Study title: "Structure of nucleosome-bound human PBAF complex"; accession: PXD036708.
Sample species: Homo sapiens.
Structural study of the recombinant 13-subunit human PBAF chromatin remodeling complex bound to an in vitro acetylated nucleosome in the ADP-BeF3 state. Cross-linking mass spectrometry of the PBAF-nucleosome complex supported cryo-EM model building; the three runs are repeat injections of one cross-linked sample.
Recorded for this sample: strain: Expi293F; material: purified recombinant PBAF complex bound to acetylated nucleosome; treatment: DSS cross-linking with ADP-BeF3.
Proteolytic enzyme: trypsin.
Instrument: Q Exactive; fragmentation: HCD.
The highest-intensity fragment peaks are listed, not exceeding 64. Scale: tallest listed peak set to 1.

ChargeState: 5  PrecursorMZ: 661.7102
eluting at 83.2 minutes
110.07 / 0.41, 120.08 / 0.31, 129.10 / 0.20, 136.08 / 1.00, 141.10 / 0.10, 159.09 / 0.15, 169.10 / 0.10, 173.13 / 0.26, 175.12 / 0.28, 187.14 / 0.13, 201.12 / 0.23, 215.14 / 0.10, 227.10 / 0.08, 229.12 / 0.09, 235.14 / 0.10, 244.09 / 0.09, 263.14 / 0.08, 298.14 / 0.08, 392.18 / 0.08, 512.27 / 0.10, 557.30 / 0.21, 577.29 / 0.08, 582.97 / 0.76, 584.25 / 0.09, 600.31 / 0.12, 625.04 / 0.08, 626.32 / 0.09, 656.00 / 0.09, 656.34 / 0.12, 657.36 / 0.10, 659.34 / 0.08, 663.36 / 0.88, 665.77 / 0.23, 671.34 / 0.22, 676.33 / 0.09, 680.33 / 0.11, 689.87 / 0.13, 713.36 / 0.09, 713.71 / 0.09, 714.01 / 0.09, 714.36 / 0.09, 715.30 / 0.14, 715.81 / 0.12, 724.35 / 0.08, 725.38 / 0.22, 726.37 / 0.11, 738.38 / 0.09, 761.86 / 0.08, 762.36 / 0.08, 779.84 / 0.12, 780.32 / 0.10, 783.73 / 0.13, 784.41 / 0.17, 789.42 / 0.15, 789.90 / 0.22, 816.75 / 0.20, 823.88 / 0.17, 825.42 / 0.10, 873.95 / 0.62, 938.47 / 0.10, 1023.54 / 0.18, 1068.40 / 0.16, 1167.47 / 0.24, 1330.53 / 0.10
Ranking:
- N(deam)SMYHVGDYVYVEPAEANLQPHIVC(cam)IER, 0.80
Precursor neutral mass: 3303.515 Da
Fragment ions:
  110.07 Imm-H
  136.08 Imm-Y
  141.10 internal PA-CO
  169.10 internal PA
  175.12 y1
  201.12 internal VE-CO
  227.10 internal EP
  229.12 internal VE
  235.14 internal YV-CO
  263.14 internal YV
  298.14 internal EPA
  392.18 internal YVE
  512.27 y8^2+
  582.97 y15^3+
  584.25 b10^2+
  665.77 b11^2+
  676.33 y5
  689.87 y11^2+
  713.36 y18^3+
  715.30 b12^2+
  725.38 y12^2+
  779.84 b13^2+
  789.42 y6
  789.90 y13^2+
  825.42 y14^2+
  873.95 y15^2+
  938.47 y16^2+
  1023.54 y8
  1068.40 b9
  1167.47 b10
  1330.53 b11